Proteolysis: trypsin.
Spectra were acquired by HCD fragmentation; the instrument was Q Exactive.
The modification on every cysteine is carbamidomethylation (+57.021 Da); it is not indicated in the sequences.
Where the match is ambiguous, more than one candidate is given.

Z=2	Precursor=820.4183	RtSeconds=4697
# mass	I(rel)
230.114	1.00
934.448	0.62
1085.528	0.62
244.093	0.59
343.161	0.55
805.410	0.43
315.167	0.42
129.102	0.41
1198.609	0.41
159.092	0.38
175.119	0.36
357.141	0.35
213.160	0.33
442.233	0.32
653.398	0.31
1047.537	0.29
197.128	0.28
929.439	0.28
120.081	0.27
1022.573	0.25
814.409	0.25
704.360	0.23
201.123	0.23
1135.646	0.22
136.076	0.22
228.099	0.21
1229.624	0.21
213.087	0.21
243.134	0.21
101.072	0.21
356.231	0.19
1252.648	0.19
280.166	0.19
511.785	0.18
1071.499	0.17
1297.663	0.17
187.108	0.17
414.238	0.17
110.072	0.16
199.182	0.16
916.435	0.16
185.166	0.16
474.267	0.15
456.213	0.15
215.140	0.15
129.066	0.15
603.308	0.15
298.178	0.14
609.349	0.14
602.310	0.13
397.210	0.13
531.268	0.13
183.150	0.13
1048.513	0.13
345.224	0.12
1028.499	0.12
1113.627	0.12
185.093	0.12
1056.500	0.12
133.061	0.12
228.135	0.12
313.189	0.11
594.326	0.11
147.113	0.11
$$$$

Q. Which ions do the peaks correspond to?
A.
y1 147.113
y5 594.326
y7 814.409
y8 929.439
y9 1028.499
y10 1085.528
y11 1198.609
b2 129.066
b3 244.093
b4 343.161
b5 442.233
y1-H2O 129.102
y2-NH3 201.123
y8-H2O^2 456.213
a2 101.072
a4 315.167
a5 414.238
imm(F) 120.081
imm(Y) 136.076

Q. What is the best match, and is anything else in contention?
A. AGDVVLGVDGYQFTAK (99%)

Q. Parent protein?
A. PDZ domain-containing protein (AXG93_1847s1530, A0A176VFF8), residues 453 to 468.

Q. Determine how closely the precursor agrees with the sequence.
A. The deviation from the calculated m/z of 820.4199 is -2.0 ppm.

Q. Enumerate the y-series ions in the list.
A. y1, y5, y7, y8, y9, y10 and y11.

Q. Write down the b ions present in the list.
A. b2, b3, b4 and b5.